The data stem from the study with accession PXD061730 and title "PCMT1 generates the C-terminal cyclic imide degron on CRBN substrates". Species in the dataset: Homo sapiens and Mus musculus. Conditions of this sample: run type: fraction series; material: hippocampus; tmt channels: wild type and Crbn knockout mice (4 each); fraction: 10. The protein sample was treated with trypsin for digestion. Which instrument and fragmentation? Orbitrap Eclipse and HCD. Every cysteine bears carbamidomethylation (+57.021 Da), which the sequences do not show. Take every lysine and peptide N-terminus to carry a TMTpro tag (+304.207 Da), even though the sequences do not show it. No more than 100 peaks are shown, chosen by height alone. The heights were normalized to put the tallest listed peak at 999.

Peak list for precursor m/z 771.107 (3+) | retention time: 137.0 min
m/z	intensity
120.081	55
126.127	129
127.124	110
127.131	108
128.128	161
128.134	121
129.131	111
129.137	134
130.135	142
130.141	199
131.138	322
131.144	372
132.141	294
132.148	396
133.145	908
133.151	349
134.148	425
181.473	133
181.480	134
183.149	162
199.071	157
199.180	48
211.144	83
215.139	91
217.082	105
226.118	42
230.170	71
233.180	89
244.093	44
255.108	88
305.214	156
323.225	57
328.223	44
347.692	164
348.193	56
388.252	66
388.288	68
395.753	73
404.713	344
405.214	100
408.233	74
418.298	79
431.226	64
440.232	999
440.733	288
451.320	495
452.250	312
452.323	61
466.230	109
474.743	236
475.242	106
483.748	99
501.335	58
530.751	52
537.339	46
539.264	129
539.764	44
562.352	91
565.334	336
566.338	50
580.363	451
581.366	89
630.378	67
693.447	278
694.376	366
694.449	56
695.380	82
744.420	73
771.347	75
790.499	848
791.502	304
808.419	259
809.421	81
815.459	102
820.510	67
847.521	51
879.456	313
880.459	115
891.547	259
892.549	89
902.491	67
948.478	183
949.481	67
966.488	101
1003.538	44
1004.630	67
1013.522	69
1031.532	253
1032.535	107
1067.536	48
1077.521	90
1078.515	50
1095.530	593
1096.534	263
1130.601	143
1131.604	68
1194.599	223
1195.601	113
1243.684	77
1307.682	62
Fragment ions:
ion	m/z
y1	451.320
y2	580.363
y3	693.447
y4	790.499
y4^2	395.753
y5	891.547
y6	1004.630
b1	452.250
b2	565.334
b3	694.376
b4	808.419
b5	879.456
b6	966.488
b7	1095.530
b8	1194.599
b9	1307.682
y2-18	562.352
b2-64	501.335
b3-64	630.378
b4-64	744.420
b5-64	815.459
b6-64	902.491
b6-18	948.478
b7-64	1031.532
b7-18	1077.521
b8-64	1130.601
b9-64	1243.684
a2	537.339
a7	1067.536
PL-28 internal	183.149
SE-18 internal	199.071
PL internal	211.144
IT internal	215.139
SE internal	217.082
EN internal	244.093
LIT internal	328.223
intact tag	305.214
reporter	126.127
reporter	127.124
reporter	127.131
reporter	128.128
reporter	128.134
reporter	129.131
reporter	129.137
reporter	130.135
reporter	130.141
reporter	131.138
reporter	131.144
reporter	132.141
reporter	132.148
reporter	133.145
reporter	133.151
reporter	134.148
y1 M+1	452.323
b2 M+1	566.338
y2 M+1	581.366
y3 M+1	694.449
b3 M+1	695.380
y4 M+1	791.502
b4 M+1	809.421
b5 M+1	880.459
y5 M+1	892.549
b6-18 M+1	949.481
b7-64 M+1	1032.535
b7-18 M+1	1078.515
b7 M+1	1096.534
b8-64 M+1	1131.604
b8 M+1	1195.601
Best match: M(+15.99)IENASEVLITPLEK (confidence 99%)
PTMs: oxidation on M1
Chemical formula: C90[13C]14H177N19[15N]4O32S
Calculated monoisotopic mass: 2310.3002 Da
Intensity explained: 76%
Bonds covered: 14 of 14
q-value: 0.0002
Precursor neutral mass: 2310.299 Da
Stretches of unproven order: none